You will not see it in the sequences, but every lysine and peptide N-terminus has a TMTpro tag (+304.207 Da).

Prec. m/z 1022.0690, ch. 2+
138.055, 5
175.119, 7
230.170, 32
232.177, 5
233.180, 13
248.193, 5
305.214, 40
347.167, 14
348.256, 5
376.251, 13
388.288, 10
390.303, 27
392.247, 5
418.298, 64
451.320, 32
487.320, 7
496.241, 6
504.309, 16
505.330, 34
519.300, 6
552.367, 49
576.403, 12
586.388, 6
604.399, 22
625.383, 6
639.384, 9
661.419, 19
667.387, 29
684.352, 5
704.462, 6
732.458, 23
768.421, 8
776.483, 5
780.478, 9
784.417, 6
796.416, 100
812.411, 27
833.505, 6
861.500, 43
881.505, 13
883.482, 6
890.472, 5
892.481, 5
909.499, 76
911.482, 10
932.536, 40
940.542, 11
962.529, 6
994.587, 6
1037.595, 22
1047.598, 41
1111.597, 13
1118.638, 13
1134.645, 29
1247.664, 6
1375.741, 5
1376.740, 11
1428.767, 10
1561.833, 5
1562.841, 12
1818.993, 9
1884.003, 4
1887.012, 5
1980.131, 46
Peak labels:
whole tag: 305.214
a1: 390.303
b1: 418.298
y1: 451.320
b2-H2O: 487.320
b2: 505.330
y2: 552.367
a3: 576.403
b3-H2O: 586.388
b3: 604.399
b4: 661.419
a5: 704.462
b5: 732.458
y4: 780.478
a6: 833.505
b6: 861.500
y5-H2O: 909.499
b7: 932.536
y7-CH4SO: 1047.598
y7: 1111.597
y8-CH4SO: 1118.638
y11-CH4SO: 1375.741
b11: 1376.740
y13-CH4SO: 1561.833
Top hit: ISVGAEAPSM[Oxidation]IDTK (almost certain, 99%)
Modified residues: oxidation on M10
Precursor error: +1.0 ppm
Explained intensity: 53%
Bonds covered: 11 of 13
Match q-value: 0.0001
Protein's organism: Mus musculus
Observed mass: 2042.123 Da
Residues the ladder does not order: P8-M10

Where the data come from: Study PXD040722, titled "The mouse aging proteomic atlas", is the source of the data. The analysed material came from Mus musculus. Experimental condition: strain: C57BL/6J; genotype: wild type; mixed in run: ages 6, 15, 24 and 30 months. Enzyme: trypsin. Acquired on Orbitrap Fusion Lumos.